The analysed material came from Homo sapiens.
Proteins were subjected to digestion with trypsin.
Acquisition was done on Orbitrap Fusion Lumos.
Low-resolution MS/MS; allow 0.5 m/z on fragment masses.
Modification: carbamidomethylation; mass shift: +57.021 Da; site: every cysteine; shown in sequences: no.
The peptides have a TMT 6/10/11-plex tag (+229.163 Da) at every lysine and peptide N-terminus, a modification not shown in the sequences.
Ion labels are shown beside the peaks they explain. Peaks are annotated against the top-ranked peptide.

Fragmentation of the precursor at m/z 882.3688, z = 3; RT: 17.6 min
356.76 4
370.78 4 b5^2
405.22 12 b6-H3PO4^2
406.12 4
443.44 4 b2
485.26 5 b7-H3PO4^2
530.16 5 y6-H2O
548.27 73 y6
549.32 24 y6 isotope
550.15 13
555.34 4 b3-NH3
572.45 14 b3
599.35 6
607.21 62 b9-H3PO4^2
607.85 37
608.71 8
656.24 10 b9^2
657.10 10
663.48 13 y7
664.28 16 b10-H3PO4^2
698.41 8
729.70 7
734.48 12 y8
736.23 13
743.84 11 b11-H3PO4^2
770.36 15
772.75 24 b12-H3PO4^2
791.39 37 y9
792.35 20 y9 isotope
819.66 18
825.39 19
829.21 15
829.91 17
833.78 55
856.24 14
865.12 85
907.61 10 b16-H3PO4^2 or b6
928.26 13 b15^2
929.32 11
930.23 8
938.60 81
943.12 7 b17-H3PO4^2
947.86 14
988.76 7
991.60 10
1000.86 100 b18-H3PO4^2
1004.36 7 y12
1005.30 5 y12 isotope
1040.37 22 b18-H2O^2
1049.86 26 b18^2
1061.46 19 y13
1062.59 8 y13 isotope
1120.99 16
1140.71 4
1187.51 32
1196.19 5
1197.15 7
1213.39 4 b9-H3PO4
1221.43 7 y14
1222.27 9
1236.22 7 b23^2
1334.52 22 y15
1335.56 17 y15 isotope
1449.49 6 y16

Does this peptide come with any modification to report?
Yes. Mods: phosphorylation on S6.

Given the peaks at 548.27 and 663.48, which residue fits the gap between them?
Observed difference: 115.21. Matching residue: aspartate (D). Residue mass: 115.03.

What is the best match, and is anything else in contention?
GREPAS[+79.9663]CEDLCGGGVGADGGGSDR (99%)

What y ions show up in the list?
y6, y7, y8, y9, y12, y13, y14, y15 and y16.

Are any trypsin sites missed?
Cleavage was missed after R2, for a total of 1.